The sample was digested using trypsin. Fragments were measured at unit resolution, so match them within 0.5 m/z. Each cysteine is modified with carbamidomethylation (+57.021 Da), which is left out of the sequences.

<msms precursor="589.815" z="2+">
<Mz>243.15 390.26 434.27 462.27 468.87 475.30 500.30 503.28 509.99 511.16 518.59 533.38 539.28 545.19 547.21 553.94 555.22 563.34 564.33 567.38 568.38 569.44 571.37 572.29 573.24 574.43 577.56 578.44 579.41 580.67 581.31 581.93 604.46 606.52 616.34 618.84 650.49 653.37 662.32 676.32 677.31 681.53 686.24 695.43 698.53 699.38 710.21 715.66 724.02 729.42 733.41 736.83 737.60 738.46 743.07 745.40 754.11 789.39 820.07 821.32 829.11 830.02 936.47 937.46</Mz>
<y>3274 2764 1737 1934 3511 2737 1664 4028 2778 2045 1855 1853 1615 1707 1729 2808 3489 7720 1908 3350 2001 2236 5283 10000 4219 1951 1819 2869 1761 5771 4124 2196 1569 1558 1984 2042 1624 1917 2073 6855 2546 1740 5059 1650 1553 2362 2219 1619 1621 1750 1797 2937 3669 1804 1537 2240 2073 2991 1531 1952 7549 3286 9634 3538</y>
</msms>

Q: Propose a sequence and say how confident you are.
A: IEFILEQMR
Conf.: 99%

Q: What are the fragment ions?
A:
| m/z | ion |
|---|---|
| 936.47 | y7 |
| 563.34 | y4 |
| 676.32 | y5 |
| 580.67 | p-H2O^2 |
| 503.28 | b4 |
| 937.46 | y7 13C |
| 468.87 | y7^2 |
| 243.15 | b2 |
| 789.39 | y6 |
| 390.26 | b3 |
| 677.31 | y5 13C |
| 745.40 | b6 |
| 616.34 | b5 |
| 564.33 | y4 13C |
| 533.38 | y8^2 |
| 434.27 | y3 |

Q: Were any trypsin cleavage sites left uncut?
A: It has none.

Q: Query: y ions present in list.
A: y3, y4, y5, y6, y7 and y8.

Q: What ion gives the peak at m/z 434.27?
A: The ion y3 accounts for m/z 434.27: the last 3 residues (QMR), charge 1+.

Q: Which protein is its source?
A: 26S proteasome non-ATPase regulatory subunit 12 (CGI_10017011, K1QQK1), residues 179 to 187 (not unique: other genes encoding it, 1).